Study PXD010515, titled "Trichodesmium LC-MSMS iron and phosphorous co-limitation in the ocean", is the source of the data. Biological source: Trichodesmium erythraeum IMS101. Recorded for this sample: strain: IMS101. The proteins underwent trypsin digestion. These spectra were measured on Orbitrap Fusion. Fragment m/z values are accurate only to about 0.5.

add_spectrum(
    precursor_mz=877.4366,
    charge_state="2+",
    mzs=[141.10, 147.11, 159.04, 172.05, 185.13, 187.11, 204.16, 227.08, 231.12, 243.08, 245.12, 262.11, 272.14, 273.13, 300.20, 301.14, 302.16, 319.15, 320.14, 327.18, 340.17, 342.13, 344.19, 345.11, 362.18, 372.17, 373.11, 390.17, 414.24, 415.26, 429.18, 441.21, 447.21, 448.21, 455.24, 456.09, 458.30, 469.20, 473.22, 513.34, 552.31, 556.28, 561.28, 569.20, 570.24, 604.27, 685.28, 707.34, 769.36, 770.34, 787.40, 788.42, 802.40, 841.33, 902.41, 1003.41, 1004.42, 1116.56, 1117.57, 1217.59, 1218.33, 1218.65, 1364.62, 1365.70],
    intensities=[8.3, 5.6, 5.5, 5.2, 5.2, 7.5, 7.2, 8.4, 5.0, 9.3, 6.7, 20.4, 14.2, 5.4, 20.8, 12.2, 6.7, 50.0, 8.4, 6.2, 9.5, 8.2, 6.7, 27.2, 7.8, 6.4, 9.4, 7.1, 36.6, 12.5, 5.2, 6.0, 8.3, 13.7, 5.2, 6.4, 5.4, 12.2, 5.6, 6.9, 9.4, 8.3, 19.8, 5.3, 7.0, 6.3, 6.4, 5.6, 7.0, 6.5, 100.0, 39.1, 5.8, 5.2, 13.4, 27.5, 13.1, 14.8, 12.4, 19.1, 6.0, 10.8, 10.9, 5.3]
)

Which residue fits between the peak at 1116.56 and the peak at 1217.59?
The gap is 101.03, which matches threonine (T), residue mass 101.05.

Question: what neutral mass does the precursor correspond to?
1752.859 Da, calculated as (m/z − 1.00728) × 2.

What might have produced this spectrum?
- FNGAFTLTDPELETAK 0.99

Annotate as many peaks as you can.
147.11 (y1), 448.21 (y4), 561.28 (y5), 787.40 (y7), 902.41 (y8), 1003.41 (y9), 1116.56 (y10), 1217.59 (y11), 1364.62 (y12), 262.11 (b2), 390.17 (b4), 769.36 (y7-18), 245.12 (b2-17), 372.17 (b4-18), 373.11 (b4-17), 362.18 (a4), 319.15 (y3 or b3), 788.42 (y7 isotope), 1004.42 (y9 isotope), 1117.57 (y10 isotope), 1365.70 (y12 isotope)

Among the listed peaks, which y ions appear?
y1, y4, y5, y7, y8, y9, y10, y11 and y12.